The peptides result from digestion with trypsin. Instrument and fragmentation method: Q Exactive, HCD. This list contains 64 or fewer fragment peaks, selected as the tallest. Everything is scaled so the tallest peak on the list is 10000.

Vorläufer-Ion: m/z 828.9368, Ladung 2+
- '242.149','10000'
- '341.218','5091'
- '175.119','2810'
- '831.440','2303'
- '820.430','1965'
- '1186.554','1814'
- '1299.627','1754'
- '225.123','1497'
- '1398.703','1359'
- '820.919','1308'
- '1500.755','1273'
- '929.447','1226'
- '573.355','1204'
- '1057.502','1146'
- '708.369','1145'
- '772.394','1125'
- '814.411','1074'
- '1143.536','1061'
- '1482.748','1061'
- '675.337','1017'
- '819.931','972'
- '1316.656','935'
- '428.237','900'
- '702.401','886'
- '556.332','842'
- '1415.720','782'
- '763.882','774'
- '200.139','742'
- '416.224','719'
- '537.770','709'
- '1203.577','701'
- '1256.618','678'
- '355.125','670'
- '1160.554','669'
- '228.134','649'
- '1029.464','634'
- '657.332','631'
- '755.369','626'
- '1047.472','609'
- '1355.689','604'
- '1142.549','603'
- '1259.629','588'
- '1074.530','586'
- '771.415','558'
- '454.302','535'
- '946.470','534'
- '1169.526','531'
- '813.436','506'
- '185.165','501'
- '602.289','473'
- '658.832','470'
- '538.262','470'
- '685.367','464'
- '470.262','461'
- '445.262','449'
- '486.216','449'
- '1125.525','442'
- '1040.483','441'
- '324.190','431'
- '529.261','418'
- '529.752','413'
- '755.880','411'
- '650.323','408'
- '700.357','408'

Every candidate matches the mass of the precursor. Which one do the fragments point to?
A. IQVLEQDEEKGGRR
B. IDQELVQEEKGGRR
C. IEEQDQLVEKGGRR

A
b and y ions matched in the spectrum: 20 for A, 9 for B and 6 for C.

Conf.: 0.99
Matched peaks:
175.119,y1
200.139,QV-CO internal
225.123,b2-NH3
228.134,QV internal
242.149,b2
324.190,b3-NH3
341.218,b3
416.224,y7++
428.237,y4-NH3
445.262,y4
454.302,b4
470.262,QVLE internal
486.216,LEQD internal
537.770,y9++
556.332,y5-NH3
573.355,y5
602.289,y10++
650.323,y11-NH3++
658.832,y11++
685.367,y6-NH3
702.401,y6
708.369,y12++
763.882,y13-NH3++
772.394,y13++
813.436,y7-H2O
814.411,y7-NH3
819.931,prec-H2O++
820.430,prec-NH3++
831.440,y7
929.447,y8-NH3
946.470,y8
1057.502,y9-NH3
1074.530,y9
1186.554,y10-NH3
1203.577,y10
1299.627,y11-NH3
1316.656,y11
1398.703,y12-NH3
1415.720,y12
1482.748,b13